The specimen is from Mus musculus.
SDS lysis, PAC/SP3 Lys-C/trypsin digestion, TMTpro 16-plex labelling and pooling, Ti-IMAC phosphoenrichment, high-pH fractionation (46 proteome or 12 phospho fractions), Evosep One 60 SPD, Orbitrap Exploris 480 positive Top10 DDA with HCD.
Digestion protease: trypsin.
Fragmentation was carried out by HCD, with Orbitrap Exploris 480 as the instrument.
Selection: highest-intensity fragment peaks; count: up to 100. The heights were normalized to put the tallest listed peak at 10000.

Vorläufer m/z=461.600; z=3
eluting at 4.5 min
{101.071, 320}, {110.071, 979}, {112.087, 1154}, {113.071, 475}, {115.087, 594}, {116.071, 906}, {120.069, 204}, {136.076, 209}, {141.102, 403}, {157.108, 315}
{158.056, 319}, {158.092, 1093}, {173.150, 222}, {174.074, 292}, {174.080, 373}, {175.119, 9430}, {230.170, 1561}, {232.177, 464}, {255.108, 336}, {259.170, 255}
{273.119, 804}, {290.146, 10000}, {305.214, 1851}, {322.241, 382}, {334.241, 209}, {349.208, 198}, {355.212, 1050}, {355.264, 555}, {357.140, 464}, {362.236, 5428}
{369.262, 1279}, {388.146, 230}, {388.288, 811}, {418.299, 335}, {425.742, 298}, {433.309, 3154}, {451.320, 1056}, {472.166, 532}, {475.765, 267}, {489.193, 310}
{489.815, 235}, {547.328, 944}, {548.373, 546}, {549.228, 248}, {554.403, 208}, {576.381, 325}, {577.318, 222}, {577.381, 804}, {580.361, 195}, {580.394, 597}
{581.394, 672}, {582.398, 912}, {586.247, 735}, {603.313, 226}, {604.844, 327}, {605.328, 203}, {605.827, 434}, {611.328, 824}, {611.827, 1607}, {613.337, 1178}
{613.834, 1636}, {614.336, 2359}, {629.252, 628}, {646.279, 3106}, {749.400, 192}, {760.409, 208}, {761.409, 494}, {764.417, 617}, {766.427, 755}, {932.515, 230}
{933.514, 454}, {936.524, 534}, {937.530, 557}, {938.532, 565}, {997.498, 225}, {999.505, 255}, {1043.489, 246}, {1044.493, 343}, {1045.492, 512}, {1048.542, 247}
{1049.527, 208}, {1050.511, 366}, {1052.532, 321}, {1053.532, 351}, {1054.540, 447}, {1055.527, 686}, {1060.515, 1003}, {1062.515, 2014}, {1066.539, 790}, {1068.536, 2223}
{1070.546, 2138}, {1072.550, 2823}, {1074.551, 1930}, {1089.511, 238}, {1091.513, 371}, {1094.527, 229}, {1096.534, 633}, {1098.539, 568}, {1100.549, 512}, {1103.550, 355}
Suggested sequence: [TMTpro]-K[TMTpro]PSGDDR (probable, 95%)
PTMs: a TMTpro tag on the N-terminus and a TMTpro tag on K1 | Intensity explained: 35%
Explained peaks: immonium R-NH3 at 112.09, y(1)-H2O at 157.11, y(1)-NH3 at 158.09, y(1) at 175.12, y(2)-NH3 at 273.12, y(2) at 290.15, intact tag at 305.21, internal PSGD at 357.14, b(1)^2 at 369.26, y(3)-NH3 at 388.15, internal PSGDD at 472.17, b(4)^2 at 489.82, b(5)^2 at 547.33, y(5) at 549.23, b(6)^2 at 604.84, y(6)-NH3 at 629.25, y(6) at 646.28